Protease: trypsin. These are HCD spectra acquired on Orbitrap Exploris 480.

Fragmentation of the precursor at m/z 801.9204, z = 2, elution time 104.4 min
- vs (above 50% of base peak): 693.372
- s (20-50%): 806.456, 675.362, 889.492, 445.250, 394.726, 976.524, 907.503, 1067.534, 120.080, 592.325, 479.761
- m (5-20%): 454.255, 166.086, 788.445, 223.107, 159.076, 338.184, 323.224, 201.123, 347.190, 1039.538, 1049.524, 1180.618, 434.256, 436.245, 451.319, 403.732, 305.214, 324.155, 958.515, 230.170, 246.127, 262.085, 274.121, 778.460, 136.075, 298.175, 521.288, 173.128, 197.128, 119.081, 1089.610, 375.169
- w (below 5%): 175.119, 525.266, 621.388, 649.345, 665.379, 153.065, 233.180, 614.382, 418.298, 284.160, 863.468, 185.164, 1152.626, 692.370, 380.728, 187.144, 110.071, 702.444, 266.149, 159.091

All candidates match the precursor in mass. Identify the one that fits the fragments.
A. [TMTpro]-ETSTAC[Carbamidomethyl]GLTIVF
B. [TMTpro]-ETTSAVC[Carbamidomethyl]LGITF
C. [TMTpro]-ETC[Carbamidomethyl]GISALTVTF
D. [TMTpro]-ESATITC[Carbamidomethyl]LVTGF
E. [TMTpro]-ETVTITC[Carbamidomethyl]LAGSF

Candidate D.

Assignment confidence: high, 99%
Assigned peaks: 120.08 [imm. F]; 159.08 [internal SA]; 166.09 [y1]; 173.13 [internal VT-CO]; 201.12 [internal VT]; 223.11 [y2]; 246.13 [internal C[Carbamidomethyl]L-CO]; 262.09 [internal TC[Carbamidomethyl]]; 274.12 [internal C[Carbamidomethyl]L]; 305.21 [cleaved tag]; 324.16 [y3]; 375.17 [internal ITC[Carbamidomethyl]]; 434.26 [b1]; 521.29 [b2]; 592.33 [b3]; 665.38 [a4]; 675.36 [b4-H2O]; 693.37 [b4]; 778.46 [a5]; 788.45 [b5-H2O]; 806.46 [b5]; 889.49 [b6-H2O]; 907.50 [b6]; 1039.54 [a7]; 1049.52 [b7-H2O]; 1067.53 [b7]; 1152.63 [a8]; 1180.62 [b8]